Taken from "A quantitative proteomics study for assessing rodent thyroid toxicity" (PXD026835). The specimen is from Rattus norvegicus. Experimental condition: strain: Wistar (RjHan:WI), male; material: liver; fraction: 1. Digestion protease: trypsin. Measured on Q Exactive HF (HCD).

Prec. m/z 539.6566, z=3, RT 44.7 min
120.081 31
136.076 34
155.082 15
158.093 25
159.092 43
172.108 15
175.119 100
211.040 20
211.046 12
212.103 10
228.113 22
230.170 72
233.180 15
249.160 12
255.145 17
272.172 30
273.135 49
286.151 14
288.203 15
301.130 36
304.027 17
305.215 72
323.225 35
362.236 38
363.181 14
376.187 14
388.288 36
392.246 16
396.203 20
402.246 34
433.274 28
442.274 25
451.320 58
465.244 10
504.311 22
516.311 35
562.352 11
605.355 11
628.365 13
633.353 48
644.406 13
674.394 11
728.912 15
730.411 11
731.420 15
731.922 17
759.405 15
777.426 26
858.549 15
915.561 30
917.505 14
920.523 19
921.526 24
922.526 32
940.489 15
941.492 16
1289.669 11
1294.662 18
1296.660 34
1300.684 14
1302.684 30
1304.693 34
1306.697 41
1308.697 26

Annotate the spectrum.
175.119 is y1 +R, 272.172 is y2 +P, 858.549 is y5 +PGK(+304.21), 915.561 is y6 +G, 628.365 is y9++ +PGW, 362.236 is b1 +(+304.21)-G, 516.311 is b3 +PG, 759.405 is b5 +WG, 158.093 is y1-NH3, 255.145 is y2-NH3, 731.420 is a5, 212.103 is GPG internal, 301.130 is GWG internal, 644.406 is GPGK(+304.21) internal, 159.092 is imm W, 305.215 is cleaved tag

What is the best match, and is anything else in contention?
(+304.21)-GPGWGPGK(+304.21)PR 0.99

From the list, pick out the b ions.
b1, b3 and b5.

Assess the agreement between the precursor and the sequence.
Calculated m/z: 539.6554; error: +2.2 ppm.